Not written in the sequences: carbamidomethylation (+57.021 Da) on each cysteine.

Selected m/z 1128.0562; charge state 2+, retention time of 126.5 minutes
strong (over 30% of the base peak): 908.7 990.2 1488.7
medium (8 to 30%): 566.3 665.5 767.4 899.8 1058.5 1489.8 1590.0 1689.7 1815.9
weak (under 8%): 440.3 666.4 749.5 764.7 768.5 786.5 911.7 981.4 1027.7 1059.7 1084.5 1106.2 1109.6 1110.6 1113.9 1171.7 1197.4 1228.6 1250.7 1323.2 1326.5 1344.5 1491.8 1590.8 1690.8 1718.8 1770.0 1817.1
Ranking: {"FEYPETPYGIFFVVGNTFK": 0.99}
Elemental formula: C112H151N21O29 | Monoisotopic mass: 2254.0987 Da | Intensity explained: 88%
Fragment annotation: 566.3 is y5, 665.5 is y6, 764.7 is y7, 911.7 is y8, 1058.5 is y9, 1171.7 is y10, 1228.6 is y11, 1488.7 is y13, 1590.0 is y14, 1815.9 is y16, 908.7 is y16++, 990.2 is y17++, 440.3 is b3, 767.4 is b6, 1084.5 is b9, 1197.4 is b10, 1344.5 is b11, 1491.8 is b12, 1689.7 is b14, 786.5 is y14-H2O++, 899.8 is y16-H2O++, 749.5 is b6-H2O, 1326.5 is b11-H2O, 768.5 is b6 iso1, 1059.7 is y9 iso1, 1489.8 is y13 iso1, 1690.8 is b14 iso1

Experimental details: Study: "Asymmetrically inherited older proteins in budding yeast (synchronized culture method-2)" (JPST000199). Organism of origin: Saccharomyces cerevisiae. Conditions of this sample: run type: fraction series; material: daughter cells; time: one synchronized cell cycle from virgin G1 cells; fraction: 4. Protein digestion was performed with trypsin. For these measurements the instrument was LTQ Orbitrap. Expect fragment mass errors of up to 0.5 m/z.